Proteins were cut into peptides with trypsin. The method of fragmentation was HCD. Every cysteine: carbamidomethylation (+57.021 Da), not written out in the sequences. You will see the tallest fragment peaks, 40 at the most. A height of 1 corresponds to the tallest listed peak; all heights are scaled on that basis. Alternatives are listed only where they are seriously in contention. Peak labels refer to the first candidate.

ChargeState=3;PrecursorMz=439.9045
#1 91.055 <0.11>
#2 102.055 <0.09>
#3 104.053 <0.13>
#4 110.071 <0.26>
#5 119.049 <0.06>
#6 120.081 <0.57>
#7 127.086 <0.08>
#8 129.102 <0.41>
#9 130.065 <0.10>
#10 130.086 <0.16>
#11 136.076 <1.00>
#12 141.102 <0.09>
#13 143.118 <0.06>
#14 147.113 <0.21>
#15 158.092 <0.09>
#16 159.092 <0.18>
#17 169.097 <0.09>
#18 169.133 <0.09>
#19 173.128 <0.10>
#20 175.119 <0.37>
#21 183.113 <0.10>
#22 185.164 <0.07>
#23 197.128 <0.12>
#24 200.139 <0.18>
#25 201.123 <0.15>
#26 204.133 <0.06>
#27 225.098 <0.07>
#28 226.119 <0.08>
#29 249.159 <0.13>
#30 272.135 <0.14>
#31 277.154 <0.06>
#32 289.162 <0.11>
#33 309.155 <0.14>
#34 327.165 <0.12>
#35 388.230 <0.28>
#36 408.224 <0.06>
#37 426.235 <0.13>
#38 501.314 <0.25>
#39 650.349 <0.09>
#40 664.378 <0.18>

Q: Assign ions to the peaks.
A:
104.053: immonium M
136.076: immonium Y
141.102: internal PA-CO
158.092: y1-NH3
169.097: internal PA
169.133: a2
175.119: y1
197.128: b2
226.119: internal PAG
249.159: internal YL-CO
272.135: y2-NH3
277.154: internal YL
289.162: y2
327.165: internal PAGT
388.230: y3
408.224: b5-H2O
426.235: b5
501.314: y4
664.378: y5

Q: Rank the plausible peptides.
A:
- VPAGTPMYLVNR - 0.99

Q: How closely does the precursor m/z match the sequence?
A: The theoretical value, m/z 439.9043, yields a relative error of +0.4 ppm.